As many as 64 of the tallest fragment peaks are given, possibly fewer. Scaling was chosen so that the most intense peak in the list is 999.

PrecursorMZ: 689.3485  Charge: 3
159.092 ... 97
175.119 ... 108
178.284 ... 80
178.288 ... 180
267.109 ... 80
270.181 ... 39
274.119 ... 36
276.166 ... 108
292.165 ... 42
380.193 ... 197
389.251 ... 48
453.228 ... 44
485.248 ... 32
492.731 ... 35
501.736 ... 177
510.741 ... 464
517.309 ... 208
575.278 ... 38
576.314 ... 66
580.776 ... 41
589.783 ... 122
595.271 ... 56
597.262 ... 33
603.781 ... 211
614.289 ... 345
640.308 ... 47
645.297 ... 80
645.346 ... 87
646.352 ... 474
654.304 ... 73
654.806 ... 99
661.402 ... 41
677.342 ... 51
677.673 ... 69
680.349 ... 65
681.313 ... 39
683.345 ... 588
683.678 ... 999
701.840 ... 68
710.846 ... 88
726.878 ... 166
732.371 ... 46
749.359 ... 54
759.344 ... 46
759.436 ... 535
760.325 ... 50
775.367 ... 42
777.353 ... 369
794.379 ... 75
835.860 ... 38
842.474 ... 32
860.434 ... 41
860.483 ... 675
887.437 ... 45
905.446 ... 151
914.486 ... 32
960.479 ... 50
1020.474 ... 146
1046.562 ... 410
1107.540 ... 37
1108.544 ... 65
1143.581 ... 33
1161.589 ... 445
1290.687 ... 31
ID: QREAEYKDWTIEQITR
ID confidence: 0.99
Calculated monoisotopic mass: 2065.0229 Da; Error: +0.4 ppm; Neutral mass: 2065.024 Da
Fragment matches:
parent-NH3 3+ 683.68
y7 860.48
parent-H2O 3+ 683.35
y6 759.44
y5 646.35
b8 2+ 510.74
y9 1161.59
y8 1046.56
b6 777.35
b5 614.29
b9 2+ 603.78
y4 517.31
b8-H2O 2+ 501.74
y11 2+ 726.88
b7 905.45
b8 1020.47
y1 175.12
y2 276.17
b10 2+ isotope 654.81
W immonium 159.09
b11 2+ 710.85
y10 2+ 645.35
b10-H2O 2+ 645.30
b10 2+ 654.30
b11-H2O 2+ 701.84
b9-NH3 2+ 595.27
a6 749.36
y15-H2O 2+ 960.48
b6-NH3 760.33
y3 389.25
b6-H2O 759.34
b7-H2O 887.44
b7 2+ 453.23
b12 2+ 775.37
int. YK 292.17
b5-NH3 597.26
y9-H2O 1143.58
b4 485.25
y7-H2O 842.47

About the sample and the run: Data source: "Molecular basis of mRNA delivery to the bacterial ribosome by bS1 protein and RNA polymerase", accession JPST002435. Taxonomy: Escherichia coli. Conditions of this sample: fraction: peptide SEC fraction 11. Enzyme used for proteolysis: trypsin. Spectra were acquired on Orbitrap Fusion Lumos.